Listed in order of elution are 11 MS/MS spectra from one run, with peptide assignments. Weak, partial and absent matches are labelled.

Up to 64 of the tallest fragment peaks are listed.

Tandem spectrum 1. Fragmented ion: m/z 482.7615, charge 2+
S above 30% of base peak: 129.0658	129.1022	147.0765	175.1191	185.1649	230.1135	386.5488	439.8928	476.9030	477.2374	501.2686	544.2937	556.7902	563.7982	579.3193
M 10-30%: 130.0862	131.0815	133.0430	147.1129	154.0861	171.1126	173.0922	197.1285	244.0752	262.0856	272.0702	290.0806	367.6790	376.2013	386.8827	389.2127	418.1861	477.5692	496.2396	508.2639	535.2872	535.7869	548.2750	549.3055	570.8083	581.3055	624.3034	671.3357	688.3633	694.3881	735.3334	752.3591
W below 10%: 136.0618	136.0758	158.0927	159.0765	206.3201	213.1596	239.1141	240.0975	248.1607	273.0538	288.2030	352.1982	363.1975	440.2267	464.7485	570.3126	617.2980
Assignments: 147.1129 [y1 +K], 248.1607 [y2 +T], 496.2396 [y4 +TM(+15.99)], 624.3034 [y5 +Q], 752.3591 [y6 +Q], 213.1596 [b2 +VL], 129.1022 [y1-H2O], 130.0862 [y1-NH3], 688.3633 [y6-CH4SO], 735.3334 [y6-NH3], 367.6790 [y6-H2O²⁺], 185.1649 [a2]
First choice: VLQQTM(+15.99)TK (confidence 90%)
Mods: oxidation on M6
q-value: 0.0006
Source protein: Mitochondrial genome maintenance exonuclease 1 (MGME1, Q9BQP7)
Protein positions: 136-143
Residues whose order the peaks leave open: V1-L2, T5-M6

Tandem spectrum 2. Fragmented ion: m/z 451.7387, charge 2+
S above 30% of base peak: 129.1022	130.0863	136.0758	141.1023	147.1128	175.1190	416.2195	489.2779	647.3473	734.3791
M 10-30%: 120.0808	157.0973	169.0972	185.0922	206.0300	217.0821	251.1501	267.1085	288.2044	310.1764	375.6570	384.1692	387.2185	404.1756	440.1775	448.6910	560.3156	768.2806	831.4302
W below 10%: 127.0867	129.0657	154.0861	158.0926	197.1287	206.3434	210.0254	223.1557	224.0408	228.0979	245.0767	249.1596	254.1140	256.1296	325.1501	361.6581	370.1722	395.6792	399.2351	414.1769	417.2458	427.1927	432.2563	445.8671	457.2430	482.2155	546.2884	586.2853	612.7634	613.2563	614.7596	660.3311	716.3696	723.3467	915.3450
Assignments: 175.1190 [y1 +R], 432.2563 [y4 +GLS], 489.2779 [y5 +G], 560.3156 [y6 +A], 647.3473 [y7 +S], 734.3791 [y8 +S], 831.4302 [y9 +P], 416.2195 [y9²⁺], 169.0972 [b2 +AP], 256.1296 [b3 +S], 158.0926 [y1-NH3], 716.3696 [y8-H2O], 325.1501 [b4-H2O], 141.1023 [a2]
First choice: APSSAGGLSR (confidence 99%)
Mods: none
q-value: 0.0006
Source protein: Histone H1.8 (H1-8, Q8IZA3)
Protein positions: 227-236
Residues whose order the peaks leave open: G7-S9

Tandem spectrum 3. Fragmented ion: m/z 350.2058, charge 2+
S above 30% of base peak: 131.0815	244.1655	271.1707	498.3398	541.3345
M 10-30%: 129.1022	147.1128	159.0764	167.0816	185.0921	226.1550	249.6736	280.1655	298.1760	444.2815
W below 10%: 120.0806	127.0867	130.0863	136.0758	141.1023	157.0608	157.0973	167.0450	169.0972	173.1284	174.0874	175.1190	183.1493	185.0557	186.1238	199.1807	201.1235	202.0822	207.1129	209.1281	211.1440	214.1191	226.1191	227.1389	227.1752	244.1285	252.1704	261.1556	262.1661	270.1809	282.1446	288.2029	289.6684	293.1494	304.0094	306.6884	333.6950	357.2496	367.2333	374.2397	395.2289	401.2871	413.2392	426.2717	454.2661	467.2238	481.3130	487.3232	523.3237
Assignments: 147.1128 [y1 +K], 244.1655 [y2 +P], 357.2496 [y3 +I], 444.2815 [y4 +S], 541.3345 [y5 +P], 271.1707 [y5²⁺], 306.6884 [y6²⁺ +A], 159.0764 [b2 +SA], 129.1022 [y1-H2O], 130.0863 [y1-NH3], 226.1550 [y2-H2O], 227.1389 [y2-NH3], 426.2717 [y4-H2O], 523.3237 [y5-H2O], 262.1661 [y5-H2O²⁺], 298.1760 [y6-NH3²⁺], 131.0815 [a2], 141.1023 [internal AP-CO], 157.0973 [internal PS-CO], 167.0816 [internal PS-H2O], 169.0972 [internal AP], 173.1284 [internal SI-CO], 183.1493 [internal IP-CO], 185.0921 [internal PS], 201.1235 [internal SI], 211.1440 [internal IP], 395.2289 [internal PSIP]
First choice: SAPSIPK (confidence 95%)
Mods: none
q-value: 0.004
Residues whose order the peaks leave open: none

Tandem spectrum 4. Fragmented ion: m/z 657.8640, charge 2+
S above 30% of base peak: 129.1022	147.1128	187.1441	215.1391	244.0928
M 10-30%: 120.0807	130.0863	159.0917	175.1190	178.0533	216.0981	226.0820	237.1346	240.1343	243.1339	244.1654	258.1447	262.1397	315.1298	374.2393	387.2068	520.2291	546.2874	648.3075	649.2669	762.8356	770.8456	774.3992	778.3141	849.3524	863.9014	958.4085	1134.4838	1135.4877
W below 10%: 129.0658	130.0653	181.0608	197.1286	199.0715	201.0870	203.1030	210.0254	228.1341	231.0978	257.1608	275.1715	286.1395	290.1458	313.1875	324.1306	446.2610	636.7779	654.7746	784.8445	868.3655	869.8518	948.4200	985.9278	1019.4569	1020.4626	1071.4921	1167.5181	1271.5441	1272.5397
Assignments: nothing assigned
First choice: not identified

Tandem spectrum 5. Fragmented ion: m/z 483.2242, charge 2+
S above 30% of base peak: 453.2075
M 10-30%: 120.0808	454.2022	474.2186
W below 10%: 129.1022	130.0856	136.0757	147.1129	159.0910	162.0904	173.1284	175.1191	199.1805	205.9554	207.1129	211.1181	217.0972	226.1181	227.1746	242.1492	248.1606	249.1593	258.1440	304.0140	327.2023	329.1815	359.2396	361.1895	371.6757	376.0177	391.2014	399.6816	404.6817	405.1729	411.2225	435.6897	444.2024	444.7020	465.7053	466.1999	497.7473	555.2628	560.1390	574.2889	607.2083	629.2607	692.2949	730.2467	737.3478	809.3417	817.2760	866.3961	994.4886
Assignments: nothing assigned
First choice: unidentified
A peptide near this m/z would explain some peaks: IIIDKEYYYTK (3+, m/z 483.60): 147.1129 [y1], 227.1746 [b2], 248.1606 [y2], 411.2225 [y3], 574.2889 [y4], 737.3478 [y5], 866.3961 [y6], 994.4886 [y7]

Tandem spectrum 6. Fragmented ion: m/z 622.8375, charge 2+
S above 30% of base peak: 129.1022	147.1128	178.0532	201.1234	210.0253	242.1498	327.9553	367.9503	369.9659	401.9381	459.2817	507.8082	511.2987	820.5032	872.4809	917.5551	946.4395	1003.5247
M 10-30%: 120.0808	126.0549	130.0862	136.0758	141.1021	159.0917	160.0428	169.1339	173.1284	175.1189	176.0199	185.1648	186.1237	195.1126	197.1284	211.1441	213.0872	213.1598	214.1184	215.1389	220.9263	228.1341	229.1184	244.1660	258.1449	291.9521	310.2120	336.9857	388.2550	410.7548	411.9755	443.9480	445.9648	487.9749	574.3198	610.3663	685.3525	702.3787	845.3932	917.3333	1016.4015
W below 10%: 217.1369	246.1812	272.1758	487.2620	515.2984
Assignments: 147.1128 [y1 +K], 388.2550 [y3 +IQ], 574.3198 [y5 +GE], 702.3787 [y6 +Q], 872.4809 [y8 +GI], 1003.5247 [y9 +M], 242.1498 [b3 +GAI], 129.1022 [y1-H2O], 130.0862 [y1-NH3], 258.1449 [y2-NH3], 685.3525 [y6-NH3]
First choice: GAIMGIQGEIQK (confidence 99%)
Mods: none
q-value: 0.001
Source protein: Alpha-actinin-3 (ACTN3, Q08043)
Protein positions: 580-591
Residues whose order the peaks leave open: G1-I3, G5-I6, G8-E9, I10-Q11

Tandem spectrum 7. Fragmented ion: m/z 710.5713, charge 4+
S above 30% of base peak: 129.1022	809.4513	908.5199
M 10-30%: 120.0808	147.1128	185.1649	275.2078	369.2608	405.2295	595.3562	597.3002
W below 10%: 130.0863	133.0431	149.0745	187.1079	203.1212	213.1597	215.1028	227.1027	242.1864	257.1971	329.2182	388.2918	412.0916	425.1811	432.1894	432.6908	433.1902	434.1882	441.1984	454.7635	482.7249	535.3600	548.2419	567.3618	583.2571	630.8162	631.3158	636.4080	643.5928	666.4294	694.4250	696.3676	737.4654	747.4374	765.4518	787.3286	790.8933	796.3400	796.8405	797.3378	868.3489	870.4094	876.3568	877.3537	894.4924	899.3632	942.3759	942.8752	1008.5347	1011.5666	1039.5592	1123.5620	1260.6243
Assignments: nothing assigned
First choice: no confident match

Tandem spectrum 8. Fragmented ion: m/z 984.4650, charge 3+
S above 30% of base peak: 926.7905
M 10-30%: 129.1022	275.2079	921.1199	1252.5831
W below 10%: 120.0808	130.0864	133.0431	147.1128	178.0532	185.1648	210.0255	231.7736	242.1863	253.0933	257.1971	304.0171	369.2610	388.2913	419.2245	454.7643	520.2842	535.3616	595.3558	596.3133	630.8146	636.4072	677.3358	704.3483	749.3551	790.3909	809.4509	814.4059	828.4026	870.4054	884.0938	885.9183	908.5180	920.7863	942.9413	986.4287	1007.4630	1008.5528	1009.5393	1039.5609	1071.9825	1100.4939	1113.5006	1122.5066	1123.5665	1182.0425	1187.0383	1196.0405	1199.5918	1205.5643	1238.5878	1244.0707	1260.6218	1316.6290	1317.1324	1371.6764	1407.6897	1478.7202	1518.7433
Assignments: nothing assigned
First choice: not identified

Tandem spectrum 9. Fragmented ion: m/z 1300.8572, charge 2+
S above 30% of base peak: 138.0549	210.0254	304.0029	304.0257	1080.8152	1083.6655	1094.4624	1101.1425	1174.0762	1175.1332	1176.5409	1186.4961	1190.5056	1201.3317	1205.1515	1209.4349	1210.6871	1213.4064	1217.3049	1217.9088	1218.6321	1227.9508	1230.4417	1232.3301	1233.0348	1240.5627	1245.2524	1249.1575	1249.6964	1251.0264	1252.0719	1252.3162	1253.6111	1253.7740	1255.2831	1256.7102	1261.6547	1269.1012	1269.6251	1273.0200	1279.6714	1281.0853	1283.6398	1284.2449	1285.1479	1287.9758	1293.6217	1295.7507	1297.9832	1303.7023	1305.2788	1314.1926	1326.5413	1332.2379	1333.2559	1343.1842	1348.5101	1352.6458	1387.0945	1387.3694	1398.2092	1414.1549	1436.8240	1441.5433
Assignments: nothing assigned
First choice: unknown

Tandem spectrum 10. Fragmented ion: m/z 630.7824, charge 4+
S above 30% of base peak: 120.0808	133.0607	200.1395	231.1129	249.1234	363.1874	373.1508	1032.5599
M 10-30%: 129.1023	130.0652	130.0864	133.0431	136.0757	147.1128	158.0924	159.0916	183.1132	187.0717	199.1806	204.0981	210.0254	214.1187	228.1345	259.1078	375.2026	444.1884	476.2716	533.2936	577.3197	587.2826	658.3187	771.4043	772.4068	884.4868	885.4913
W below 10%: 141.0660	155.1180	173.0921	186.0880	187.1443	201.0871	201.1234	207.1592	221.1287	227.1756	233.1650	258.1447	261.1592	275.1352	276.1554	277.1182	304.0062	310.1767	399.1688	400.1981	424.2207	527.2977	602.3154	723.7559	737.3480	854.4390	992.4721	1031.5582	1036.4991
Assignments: nothing assigned
First choice: unknown

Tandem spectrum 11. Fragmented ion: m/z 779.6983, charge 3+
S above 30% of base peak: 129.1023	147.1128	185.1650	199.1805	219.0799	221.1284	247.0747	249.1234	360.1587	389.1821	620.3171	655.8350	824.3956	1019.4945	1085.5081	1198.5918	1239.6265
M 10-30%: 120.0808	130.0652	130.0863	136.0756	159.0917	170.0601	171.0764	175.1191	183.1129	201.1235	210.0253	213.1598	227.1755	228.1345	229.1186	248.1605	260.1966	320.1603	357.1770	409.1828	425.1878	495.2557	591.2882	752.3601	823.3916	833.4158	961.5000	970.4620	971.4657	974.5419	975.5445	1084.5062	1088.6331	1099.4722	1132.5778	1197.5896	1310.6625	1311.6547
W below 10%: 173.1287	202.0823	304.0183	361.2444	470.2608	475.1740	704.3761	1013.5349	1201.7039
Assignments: nothing assigned
First choice: unknown
A peptide near this m/z would explain some peaks: DMILNFAEQNSFK (2+, m/z 778.88): 147.1128 [y1], 247.0747 [b2], 360.1587 [b3], 495.2557 [y4], 752.3601 [y6], 823.3916 [y7], 970.4620 [y8], 1084.5062 [y9], 1197.5896 [y10]

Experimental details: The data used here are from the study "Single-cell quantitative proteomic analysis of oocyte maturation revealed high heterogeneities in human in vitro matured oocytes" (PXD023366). Origin (species): Homo sapiens. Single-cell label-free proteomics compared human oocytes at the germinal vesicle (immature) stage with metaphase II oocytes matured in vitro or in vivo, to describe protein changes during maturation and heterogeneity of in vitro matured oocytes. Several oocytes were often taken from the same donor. Sample details: material: oocyte (single cell); time: germinal vesicle stage; treatment: none (immature). The protease here was trypsin. Instrument used: Q Exactive HF. Fragmentation used: HCD.